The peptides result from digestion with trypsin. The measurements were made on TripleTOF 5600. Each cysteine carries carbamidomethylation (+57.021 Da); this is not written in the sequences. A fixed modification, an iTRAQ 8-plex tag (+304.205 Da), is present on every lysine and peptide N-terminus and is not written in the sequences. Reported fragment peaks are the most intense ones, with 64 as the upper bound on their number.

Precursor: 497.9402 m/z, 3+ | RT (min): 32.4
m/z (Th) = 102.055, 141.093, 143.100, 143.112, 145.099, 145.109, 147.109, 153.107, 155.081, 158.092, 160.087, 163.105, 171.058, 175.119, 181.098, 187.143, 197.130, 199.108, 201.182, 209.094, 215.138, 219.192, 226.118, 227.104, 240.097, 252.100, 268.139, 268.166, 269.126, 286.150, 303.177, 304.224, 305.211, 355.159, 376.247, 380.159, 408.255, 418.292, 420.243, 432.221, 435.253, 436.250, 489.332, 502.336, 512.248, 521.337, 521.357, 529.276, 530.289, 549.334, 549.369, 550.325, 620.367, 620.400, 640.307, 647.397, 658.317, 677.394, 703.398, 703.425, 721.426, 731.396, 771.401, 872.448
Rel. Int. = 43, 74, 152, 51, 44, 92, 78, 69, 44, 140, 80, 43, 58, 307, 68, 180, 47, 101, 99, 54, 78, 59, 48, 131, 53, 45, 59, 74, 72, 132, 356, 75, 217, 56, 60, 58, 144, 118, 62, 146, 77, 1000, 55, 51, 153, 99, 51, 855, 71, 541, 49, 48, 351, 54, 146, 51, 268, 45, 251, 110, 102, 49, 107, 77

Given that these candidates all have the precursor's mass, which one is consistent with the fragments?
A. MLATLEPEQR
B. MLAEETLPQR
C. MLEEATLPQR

MLATLEPEQR, candidate A. Totals of matched b and y ions: 11 for A, 6 for B and 4 for C.

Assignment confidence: 0.99
Assignments:
mz,ion
102.055,imm(E)
158.092,y1-NH3
175.119,y1
187.143,int TL-CO
197.130,int TL-H2O
199.108,int EP-CO
209.094,int EP-H2O
215.138,int TL
227.104,int EP
286.150,y2-NH3
303.177,y2
305.211,intact tag
355.159,int PEQ
408.255,a1
432.221,y3
436.250,b1
512.248,y4-NH3
521.337,a2
529.276,y4
549.334,b2
620.367,b3
640.307,y5-H2O
658.317,y5
721.426,b4
771.401,y6
872.448,y7